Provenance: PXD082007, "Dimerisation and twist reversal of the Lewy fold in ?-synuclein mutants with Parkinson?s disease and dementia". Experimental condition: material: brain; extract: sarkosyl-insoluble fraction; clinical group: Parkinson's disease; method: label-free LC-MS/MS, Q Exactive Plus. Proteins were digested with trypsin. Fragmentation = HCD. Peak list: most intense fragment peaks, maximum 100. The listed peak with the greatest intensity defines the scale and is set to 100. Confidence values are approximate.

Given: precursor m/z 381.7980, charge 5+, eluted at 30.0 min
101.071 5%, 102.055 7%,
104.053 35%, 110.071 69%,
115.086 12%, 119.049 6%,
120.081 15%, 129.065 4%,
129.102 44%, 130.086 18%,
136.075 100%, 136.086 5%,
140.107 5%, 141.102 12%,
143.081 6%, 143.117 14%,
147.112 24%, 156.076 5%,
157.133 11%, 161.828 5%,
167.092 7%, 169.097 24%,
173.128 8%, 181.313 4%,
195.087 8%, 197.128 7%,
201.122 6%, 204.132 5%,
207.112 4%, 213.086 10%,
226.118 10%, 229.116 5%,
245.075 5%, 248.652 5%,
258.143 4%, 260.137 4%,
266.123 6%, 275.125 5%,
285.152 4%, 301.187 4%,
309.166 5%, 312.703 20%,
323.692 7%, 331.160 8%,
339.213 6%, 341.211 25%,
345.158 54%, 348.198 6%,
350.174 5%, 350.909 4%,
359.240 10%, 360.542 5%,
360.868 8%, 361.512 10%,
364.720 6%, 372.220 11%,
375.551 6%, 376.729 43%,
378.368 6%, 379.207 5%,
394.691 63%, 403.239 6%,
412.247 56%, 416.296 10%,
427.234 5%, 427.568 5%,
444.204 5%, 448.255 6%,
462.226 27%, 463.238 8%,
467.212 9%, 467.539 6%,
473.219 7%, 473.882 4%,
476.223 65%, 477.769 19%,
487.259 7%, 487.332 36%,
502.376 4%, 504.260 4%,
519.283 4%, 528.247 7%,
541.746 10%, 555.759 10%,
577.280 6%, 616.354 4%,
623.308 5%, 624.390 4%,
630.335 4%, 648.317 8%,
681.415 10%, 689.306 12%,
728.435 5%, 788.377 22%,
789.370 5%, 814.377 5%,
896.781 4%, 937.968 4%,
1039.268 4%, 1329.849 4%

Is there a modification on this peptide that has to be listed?
No, none to report.

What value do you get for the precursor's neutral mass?
Result 1903.954 Da; calc: (m/z − 1.00728) × 5.

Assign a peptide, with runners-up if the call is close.
1. HHREEVYMAAGHALRK - confident, 99%

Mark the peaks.
101.071: AG-CO internal | 102.055: imm(E) | 104.053: imm(M) | 110.071: imm(H) | 115.086: AA-CO internal | 129.065: AG internal | 129.102: y1-H2O | 130.086: y1-NH3 | 136.075: imm(Y) | 143.081: AA internal | 147.112: y1 | 167.092: GH-CO internal | 195.087: GH internal | 201.122: EV-CO internal | 207.112: b3-H2O(2+) | 229.116: EV internal | 266.123: AGH internal | 275.125: b2 | 312.703: y5(2+) | 341.211: y6(2+) | 345.158: b5(2+) | 376.729: y7(2+) | 379.207: GHAL internal | 394.691: b6(2+) | 412.247: y8(2+) | 416.296: y3 | 467.212: b7-H2O(2+) | 476.223: b7(2+) | 477.769: y9(2+) | 487.332: y4 | 541.746: b8(2+) | 624.390: y5 | 681.415: y6 | 689.306: b5 | 788.377: b6

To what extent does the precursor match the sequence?
Calculation gives m/z 381.7990, hence an error of -2.7 ppm.

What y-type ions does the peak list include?
y1, y3, y4, y5, y6, y7, y8 and y9.

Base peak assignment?
Identity of m/z 136.075: imm(Y) - the immonium ion of tyrosine.